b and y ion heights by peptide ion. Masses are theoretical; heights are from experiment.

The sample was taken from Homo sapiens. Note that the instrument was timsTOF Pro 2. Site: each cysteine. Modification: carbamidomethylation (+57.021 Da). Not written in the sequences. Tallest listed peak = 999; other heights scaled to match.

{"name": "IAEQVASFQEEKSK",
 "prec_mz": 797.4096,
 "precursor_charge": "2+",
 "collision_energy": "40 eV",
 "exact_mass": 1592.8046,
 "masses": [314.171, 362.240, 442.230, 491.282, 541.298, 612.335, 620.325, 748.384, 846.436, 895.452, 982.484, 1053.521, 1103.537, 1152.589, 1280.648, 1409.691, 1447.706],
 "heights": [463, 447, 552, 321, 952, 736, 620, 326, 463, 352, 489, 999, 284, 442, 58, 321, 268],
 "ann": ["b(3)", "y(3)", "b(4)", "y(4)", "b(5)", "b(6)", "y(5)", "y(6)", "b(8)", "y(7)", "y(8)", "y(9)", "b(10)", "y(10)", "y(11)", "y(12)", "b(13)"]}

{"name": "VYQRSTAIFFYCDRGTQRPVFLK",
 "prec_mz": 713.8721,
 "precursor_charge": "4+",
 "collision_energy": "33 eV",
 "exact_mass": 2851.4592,
 "masses": [460.253, 533.788, 603.386, 806.416, 820.422, 893.956, 919.500, 967.491],
 "heights": [606, 999, 175, 345, 113, 501, 201, 811],
 "ann": ["b(8)^2", "b(9)^2", "y(5)", "b(7)", "y(13)^2", "y(14)^2", "b(8)", "y(15)^2"]}

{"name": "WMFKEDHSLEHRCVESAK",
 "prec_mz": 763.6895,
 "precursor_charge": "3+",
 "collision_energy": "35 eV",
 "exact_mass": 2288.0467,
 "masses": [465.195, 493.745, 658.325, 693.324, 720.822, 784.368, 848.889, 912.937, 986.471, 986.484, 992.943, 1051.991, 1071.978, 1315.642],
 "heights": [426, 999, 799, 446, 739, 160, 773, 579, 719, 733, 546, 879, 579, 160],
 "ann": ["b(3)", "y(8)^2", "y(11)^2", "y(6)", "b(11)^2", "y(13)^2", "y(14)^2", "y(15)^2", "y(16)^2", "y(8)", "b(15)^2", "y(17)^2", "b(17)^2", "y(11)"]}

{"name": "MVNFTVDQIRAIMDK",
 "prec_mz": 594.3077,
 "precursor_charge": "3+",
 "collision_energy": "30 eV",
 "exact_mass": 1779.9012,
 "masses": [231.116, 262.140, 345.159, 393.180, 487.776, 492.228, 506.264, 545.290, 577.301, 593.275, 594.824, 645.348, 692.344, 718.882, 733.403, 775.903, 825.438, 846.487, 974.545, 1089.572, 1188.641, 1289.688],
 "heights": [132, 170, 89, 132, 107, 119, 73, 72, 57, 33, 113, 255, 47, 285, 66, 999, 103, 86, 17, 52, 61, 48],
 "ann": ["b(2)", "y(2)", "b(3)", "y(3)", "y(8)^2", "b(4)", "y(4)", "y(9)^2", "y(5)", "b(5)", "y(10)^2", "y(11)^2", "b(6)", "y(12)^2", "y(6)", "y(13)^2", "y(14)^2", "y(7)", "y(8)", "y(9)", "y(10)", "y(11)"]}

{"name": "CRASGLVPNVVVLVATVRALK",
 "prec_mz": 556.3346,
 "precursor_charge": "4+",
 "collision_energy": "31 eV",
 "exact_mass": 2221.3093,
 "masses": [317.139, 323.160, 331.234, 379.748, 429.282, 485.824, 487.335, 532.230, 535.358, 584.892, 586.404, 634.427, 645.314, 687.451, 691.448, 739.974, 744.382, 758.488, 789.509, 857.557, 955.478, 970.641, 1069.709, 1168.778],
 "heights": [188, 474, 282, 481, 380, 337, 293, 445, 438, 539, 315, 796, 974, 282, 344, 507, 999, 402, 438, 583, 250, 304, 163, 228],
 "ann": ["b(2)", "b(6)^2", "y(3)", "y(7)^2", "y(8)^2", "y(9)^2", "y(4)", "b(5)", "y(10)^2", "y(11)^2", "y(5)", "y(12)^2", "b(6)", "y(6)", "y(13)^2", "y(14)^2", "b(7)", "y(7)", "y(15)^2", "y(8)", "b(9)", "y(9)", "y(10)", "y(11)"]}

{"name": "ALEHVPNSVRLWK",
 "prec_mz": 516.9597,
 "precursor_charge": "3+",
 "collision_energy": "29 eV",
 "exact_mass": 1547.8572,
 "masses": [226.119, 333.192, 381.201, 394.742, 446.276, 451.230, 451.764, 500.290, 549.825, 550.298, 552.301, 602.377, 608.844, 618.354, 647.351, 682.875, 701.446, 701.883, 739.417, 761.394, 788.478, 848.426, 902.521, 999.573, 1098.642, 1235.701],
 "heights": [333, 347, 325, 429, 223, 260, 316, 553, 751, 547, 288, 299, 350, 912, 347, 909, 293, 375, 384, 175, 310, 99, 327, 999, 271, 116],
 "ann": ["b(4)^2", "y(2)", "b(7)^2", "y(6)^2", "y(3)", "b(4)", "y(7)^2", "y(8)^2", "y(9)^2", "b(5)", "b(10)^2", "y(4)", "b(11)^2", "y(10)^2", "b(6)", "y(11)^2", "y(5)", "b(12)^2", "y(12)^2", "b(7)", "y(6)", "b(8)", "y(7)", "y(8)", "y(9)", "y(10)"]}

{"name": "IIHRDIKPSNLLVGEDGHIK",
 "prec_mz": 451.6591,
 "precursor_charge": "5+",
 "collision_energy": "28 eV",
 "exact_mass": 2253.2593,
 "masses": [520.335, 569.304, 635.362, 698.347, 755.368, 778.967, 854.437, 1054.584],
 "heights": [601, 999, 193, 601, 677, 935, 827, 505],
 "ann": ["b(4)", "y(5)", "b(5)", "y(6)", "y(7)", "b(14)^2", "y(8)", "b(19)^2"]}

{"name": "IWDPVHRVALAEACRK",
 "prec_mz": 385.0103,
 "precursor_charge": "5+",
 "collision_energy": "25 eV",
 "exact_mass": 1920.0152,
 "masses": [415.198, 424.226, 463.245, 512.250, 534.282, 594.338, 655.859, 663.324, 705.393, 734.361, 847.445, 918.483, 1017.551],
 "heights": [442, 999, 545, 465, 562, 247, 763, 287, 810, 511, 436, 373, 413],
 "ann": ["b(3)", "y(7)^2", "y(3)", "b(4)", "y(4)", "b(10)^2", "y(11)^2", "y(5)", "y(12)^2", "y(6)", "y(7)", "y(8)", "y(9)"]}

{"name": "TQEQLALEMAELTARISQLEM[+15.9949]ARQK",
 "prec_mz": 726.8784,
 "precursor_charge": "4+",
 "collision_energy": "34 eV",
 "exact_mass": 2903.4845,
 "masses": [230.114, 359.156, 487.215, 502.310, 600.299, 649.345, 671.336, 723.896, 774.420, 778.388, 784.420, 830.962, 843.430, 891.472, 895.483, 913.463, 931.002, 996.522, 1044.503, 1061.043, 1117.585, 1153.104, 1209.646],
 "heights": [844, 375, 999, 409, 579, 397, 298, 436, 596, 546, 397, 591, 254, 121, 546, 292, 701, 155, 646, 911, 486, 552, 629],
 "ann": ["b(2)", "b(3)", "b(4)", "y(4)", "b(5)", "y(5)", "b(6)", "y(12)^2", "y(13)^2", "y(6)", "b(7)", "y(14)^2", "b(15)^2", "y(7)", "y(15)^2", "b(8)", "y(16)^2", "y(17)^2", "b(9)", "y(18)^2", "y(19)^2", "y(20)^2", "y(21)^2"]}

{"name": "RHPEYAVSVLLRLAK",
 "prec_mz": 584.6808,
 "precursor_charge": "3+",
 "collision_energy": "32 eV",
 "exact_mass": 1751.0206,
 "masses": [260.635, 294.167, 342.167, 377.685, 427.219, 450.305, 470.735, 499.840, 520.263, 520.270, 535.358, 600.419, 616.890, 683.326, 713.503, 729.938, 754.363, 767.946, 798.467, 803.465, 812.572, 853.432, 899.604, 940.464, 998.672, 1039.532, 1069.709, 1152.616, 1232.772],
 "heights": [208, 359, 627, 739, 714, 545, 389, 718, 523, 385, 43, 605, 670, 424, 385, 441, 999, 605, 605, 471, 225, 826, 809, 675, 350, 173, 281, 199, 251],
 "ann": ["b(4)^2", "b(2)", "b(5)^2", "b(6)^2", "b(7)^2", "y(8)^2", "b(8)^2", "y(9)^2", "b(4)", "b(9)^2", "y(10)^2", "y(5)", "y(11)^2", "b(5)", "y(6)", "y(13)^2", "b(6)", "b(13)^2", "y(14)^2", "b(14)^2", "y(7)", "b(7)", "y(8)", "b(8)", "y(9)", "b(9)", "y(10)", "b(10)", "y(11)"]}

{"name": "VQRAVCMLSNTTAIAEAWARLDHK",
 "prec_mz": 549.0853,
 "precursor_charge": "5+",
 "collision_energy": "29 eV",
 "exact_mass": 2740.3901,
 "masses": [228.134, 228.140, 277.674, 284.172, 357.689, 370.214, 384.235, 399.199, 423.210, 455.272, 463.254, 479.752, 498.772, 512.283, 523.268, 554.341, 563.294, 580.289, 598.812, 630.813, 655.354, 668.384, 690.873, 714.372, 716.855, 739.421, 741.397, 791.920, 808.916, 845.412, 848.942, 892.458, 925.500, 949.000, 958.496, 996.537, 1045.528, 1125.580, 1159.571, 1179.588, 1196.617, 1260.619, 1309.701, 1321.668, 1380.738, 1432.703],
 "heights": [70, 107, 107, 206, 288, 76, 87, 70, 316, 274, 41, 122, 183, 120, 197, 398, 448, 78, 999, 296, 719, 153, 779, 350, 65, 201, 212, 108, 46, 329, 82, 139, 209, 142, 277, 187, 218, 84, 205, 70, 105, 47, 132, 55, 60, 33],
 "ann": ["b(2)", "b(4)^2", "b(5)^2", "y(2)", "b(6)^2", "y(6)^2", "b(3)", "y(3)", "b(7)^2", "b(4)", "y(7)^2", "b(8)^2", "y(8)^2", "y(4)", "b(9)^2", "b(5)", "y(9)^2", "b(10)^2", "y(10)^2", "b(11)^2", "y(11)^2", "y(5)", "y(12)^2", "b(6)", "b(13)^2", "y(6)", "y(13)^2", "y(14)^2", "b(15)^2", "b(7)", "y(15)^2", "y(16)^2", "y(7)", "y(17)^2", "b(8)", "y(8)", "b(9)", "y(9)", "b(10)", "y(21)^2", "y(10)", "b(11)", "y(11)", "y(23)^2", "y(12)", "b(13)"]}